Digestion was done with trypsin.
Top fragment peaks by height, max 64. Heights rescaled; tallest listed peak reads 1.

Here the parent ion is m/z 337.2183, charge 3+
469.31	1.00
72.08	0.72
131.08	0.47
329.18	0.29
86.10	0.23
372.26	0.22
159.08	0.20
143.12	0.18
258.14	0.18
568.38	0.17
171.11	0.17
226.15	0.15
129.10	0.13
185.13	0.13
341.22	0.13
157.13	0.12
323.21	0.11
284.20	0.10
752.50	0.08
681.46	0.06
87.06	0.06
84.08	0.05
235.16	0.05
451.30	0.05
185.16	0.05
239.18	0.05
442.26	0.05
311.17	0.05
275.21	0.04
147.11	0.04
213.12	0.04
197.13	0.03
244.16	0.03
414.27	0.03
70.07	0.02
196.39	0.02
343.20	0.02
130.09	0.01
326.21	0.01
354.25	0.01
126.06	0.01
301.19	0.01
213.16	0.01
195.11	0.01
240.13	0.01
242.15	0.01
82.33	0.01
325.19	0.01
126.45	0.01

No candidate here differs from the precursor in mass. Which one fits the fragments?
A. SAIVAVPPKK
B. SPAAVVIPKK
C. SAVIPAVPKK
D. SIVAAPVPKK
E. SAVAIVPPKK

SAVAIVPPKK, labeled E. Matched b and y fragment ions: 8 for A, 3 for B, 6 for C, 5 for D and 12 for E.

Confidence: almost certain, 99%
Fragment annotation: y4 (469.31), imm V (72.08), a2 (131.08), b4 (329.18), imm L/I (86.10), y3 (372.26), b2 (159.08), int. AV-CO (143.12), b3 (258.14), y5 (568.38), int. AV (171.11), int. PK (226.15), y1-H2O (129.10), int. AI (185.13), int. AI-CO (157.13), int. PPK (323.21), int. VAI (284.20), y7 (752.50), y6 (681.46), imm K-NH3 (84.08), y4++ (235.16), y4-H2O (451.30), int. IV-CO (185.16), b5 (442.26), b4-H2O (311.17), y2 (275.21), y1 (147.11), int. VP (197.13), a5 (414.27), y1-NH3 (130.09), y3-H2O (354.25), a4 (301.19), int. IV (213.16), int. PP (195.11), b3-H2O (240.13), int. AVA (242.15)